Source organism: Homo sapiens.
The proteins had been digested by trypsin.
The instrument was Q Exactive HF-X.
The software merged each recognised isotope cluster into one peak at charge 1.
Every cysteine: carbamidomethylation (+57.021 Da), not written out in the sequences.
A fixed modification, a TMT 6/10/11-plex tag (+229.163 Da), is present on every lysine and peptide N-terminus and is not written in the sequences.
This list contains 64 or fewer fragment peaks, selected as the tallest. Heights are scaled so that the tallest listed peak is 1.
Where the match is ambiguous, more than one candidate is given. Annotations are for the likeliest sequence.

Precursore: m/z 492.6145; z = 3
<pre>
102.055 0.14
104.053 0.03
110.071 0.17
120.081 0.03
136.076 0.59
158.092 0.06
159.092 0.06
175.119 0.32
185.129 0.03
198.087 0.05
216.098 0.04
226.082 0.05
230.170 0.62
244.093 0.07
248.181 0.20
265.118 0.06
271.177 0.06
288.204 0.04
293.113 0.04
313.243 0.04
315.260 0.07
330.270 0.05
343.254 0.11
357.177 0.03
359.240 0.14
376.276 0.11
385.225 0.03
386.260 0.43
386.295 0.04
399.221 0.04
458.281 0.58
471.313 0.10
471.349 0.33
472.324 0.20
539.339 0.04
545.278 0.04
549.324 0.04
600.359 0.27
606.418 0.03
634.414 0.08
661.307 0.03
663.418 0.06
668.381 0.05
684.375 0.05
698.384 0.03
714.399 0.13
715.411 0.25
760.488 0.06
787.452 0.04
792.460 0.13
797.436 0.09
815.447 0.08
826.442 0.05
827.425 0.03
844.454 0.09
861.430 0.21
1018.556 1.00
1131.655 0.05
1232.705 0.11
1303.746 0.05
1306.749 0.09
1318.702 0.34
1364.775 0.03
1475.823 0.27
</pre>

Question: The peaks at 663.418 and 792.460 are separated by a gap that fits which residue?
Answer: The peaks are 129.042 apart, matching glutamate (E) with residue mass 129.043.

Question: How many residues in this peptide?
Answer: The peptide is 8 residues long.

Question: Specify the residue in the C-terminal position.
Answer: Arginine (R)

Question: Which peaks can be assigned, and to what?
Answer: y6 1018.556 | whole tag 230.170 | b2 458.281 | y1 175.119 | prec 1475.823 | immonium E 102.055 | y4 792.460 | b1 343.254 | a1 315.260 | y3 663.418 | y1-17 158.092 | b4 684.375 | immonium M 104.053

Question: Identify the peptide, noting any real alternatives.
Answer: {"LDPEEMKR": "99%"}